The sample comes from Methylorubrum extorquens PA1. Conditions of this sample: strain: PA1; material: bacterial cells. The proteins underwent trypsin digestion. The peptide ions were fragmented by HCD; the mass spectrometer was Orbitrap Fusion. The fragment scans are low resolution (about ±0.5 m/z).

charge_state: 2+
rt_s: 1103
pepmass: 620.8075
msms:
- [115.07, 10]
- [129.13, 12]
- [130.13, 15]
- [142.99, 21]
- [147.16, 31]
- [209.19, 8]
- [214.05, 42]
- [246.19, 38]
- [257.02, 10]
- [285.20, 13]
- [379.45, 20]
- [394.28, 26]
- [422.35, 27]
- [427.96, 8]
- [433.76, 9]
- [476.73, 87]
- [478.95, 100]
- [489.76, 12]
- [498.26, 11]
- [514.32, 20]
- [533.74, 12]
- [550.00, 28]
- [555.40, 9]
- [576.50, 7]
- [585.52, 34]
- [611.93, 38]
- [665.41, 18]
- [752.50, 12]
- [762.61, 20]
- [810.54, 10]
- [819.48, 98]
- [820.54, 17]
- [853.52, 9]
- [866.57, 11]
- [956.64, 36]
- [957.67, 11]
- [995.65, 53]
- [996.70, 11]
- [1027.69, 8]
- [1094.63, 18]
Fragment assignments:
147.16,y1 +K
246.19,y2 +V
576.50,y5 +SNE
762.61,y6 +W
819.48,y7 +G
956.64,y8 +H
478.95,y8^2+
1027.69,y9 +A
514.32,y9^2+
550.00,y10^2+ +A
585.52,y11^2+ +A
142.99,b2 +AA
214.05,b3 +A
285.20,b4 +A
422.35,b5 +H
665.41,b7 +GW
752.50,b8 +S
866.57,b9 +N
433.76,b9^2+
995.65,b10 +E
498.26,b10^2+
1094.63,b11 +V
129.13,y1-18
130.13,y1-17
115.07,a2
394.28,a5
611.93,p-18^2+
820.54,y7 M+1
957.67,y8 M+1
996.70,b10 M+1
Peptide call: AAAAHGWSNEVK
Match probability: 0.99
Modifications: none
Chemical formula: C54H81N17O17
Theoretical neutral mass: 1239.5996 Da
Explained intensity: 81%
Backbone bonds with an ion: 11 of 11
Precursor neutral mass: 1239.600 Da